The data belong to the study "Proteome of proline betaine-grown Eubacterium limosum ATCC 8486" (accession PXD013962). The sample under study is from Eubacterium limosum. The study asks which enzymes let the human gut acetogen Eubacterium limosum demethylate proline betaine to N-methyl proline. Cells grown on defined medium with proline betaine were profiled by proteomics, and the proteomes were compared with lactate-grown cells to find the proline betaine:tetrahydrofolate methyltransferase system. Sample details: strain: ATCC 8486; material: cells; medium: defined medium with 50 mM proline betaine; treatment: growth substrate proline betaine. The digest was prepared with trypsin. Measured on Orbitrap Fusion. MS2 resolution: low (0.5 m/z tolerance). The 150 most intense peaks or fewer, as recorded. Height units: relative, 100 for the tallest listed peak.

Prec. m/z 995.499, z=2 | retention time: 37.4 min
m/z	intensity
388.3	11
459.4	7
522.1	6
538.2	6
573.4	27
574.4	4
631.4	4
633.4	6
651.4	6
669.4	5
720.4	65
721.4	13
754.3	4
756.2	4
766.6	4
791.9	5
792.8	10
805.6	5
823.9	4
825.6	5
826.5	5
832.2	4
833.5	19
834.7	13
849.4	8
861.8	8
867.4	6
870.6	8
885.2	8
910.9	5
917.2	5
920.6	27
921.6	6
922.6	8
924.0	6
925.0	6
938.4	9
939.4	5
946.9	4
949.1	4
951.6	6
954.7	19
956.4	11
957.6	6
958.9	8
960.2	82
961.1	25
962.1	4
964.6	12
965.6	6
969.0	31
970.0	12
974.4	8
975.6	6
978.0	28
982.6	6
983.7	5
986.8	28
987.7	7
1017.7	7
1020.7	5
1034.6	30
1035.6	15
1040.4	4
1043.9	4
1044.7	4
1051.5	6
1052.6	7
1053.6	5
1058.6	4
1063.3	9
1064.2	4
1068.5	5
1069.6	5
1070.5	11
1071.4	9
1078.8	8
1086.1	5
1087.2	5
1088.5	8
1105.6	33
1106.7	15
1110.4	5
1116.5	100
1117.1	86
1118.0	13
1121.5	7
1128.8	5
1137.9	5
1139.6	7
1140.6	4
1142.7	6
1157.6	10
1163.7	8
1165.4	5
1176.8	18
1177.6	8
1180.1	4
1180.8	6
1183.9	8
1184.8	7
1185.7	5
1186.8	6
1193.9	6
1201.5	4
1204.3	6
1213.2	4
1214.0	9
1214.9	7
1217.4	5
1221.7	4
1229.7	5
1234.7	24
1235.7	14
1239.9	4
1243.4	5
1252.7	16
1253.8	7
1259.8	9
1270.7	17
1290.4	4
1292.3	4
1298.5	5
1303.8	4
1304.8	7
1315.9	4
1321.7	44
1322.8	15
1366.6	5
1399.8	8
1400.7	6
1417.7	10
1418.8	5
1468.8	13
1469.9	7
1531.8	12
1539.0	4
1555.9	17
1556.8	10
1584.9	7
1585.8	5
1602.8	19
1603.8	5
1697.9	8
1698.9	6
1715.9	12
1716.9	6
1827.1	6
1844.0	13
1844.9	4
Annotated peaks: 388.3 (y3), 459.4 (y4), 573.4 (y5), 720.4 (y6), 833.5 (y7), 920.6 (y8), 1034.6 (y9), 1105.6 (y10), 1234.7 (y11), 1321.7 (y12), 1468.8 (y13), 1555.9 (y14), 669.4 (b6), 956.4 (b9), 1070.5 (b10), 1157.6 (b11), 1270.7 (b12), 1417.7 (b13), 1531.8 (b14), 1602.8 (b15), 1715.9 (b16), 1844.0 (b17), 1303.8 (y12-H2O), 651.4 (b6-H2O), 867.4 (b8-H2O), 938.4 (b9-H2O), 1052.6 (b10-H2O), 1139.6 (b11-H2O), 1252.7 (b12-H2O), 1399.8 (b13-H2O), 1584.9 (b15-H2O), 1697.9 (b16-H2O), 986.8 (parent-H2O^2+), 574.4 (y5 isotope), 721.4 (y6 isotope), 834.7 (y7 isotope), 921.6 (y8 isotope), 939.4 (b9-H2O isotope), 957.6 (b9 isotope), 1035.6 (y9 isotope), 1071.4 (b10 isotope), 1106.7 (y10 isotope), 1235.7 (y11 isotope), 1253.8 (b12-H2O isotope), 1322.8 (y12 isotope), 1418.8 (b13 isotope), 1469.9 (y13 isotope), 1556.8 (y14 isotope), 1603.8 (b15 isotope), 1716.9 (b16 isotope), 1844.9 (b17 isotope)
Sequence: SYALSFSEANSIFNALQK
ID confidence: 99%
Other contenders: none close
Modified residues: none
Molecular formula: C90H136N22O29
Matched intensity: 43%
Cleavages seen: 14 of 17
Stretches of unproven order: S1-L4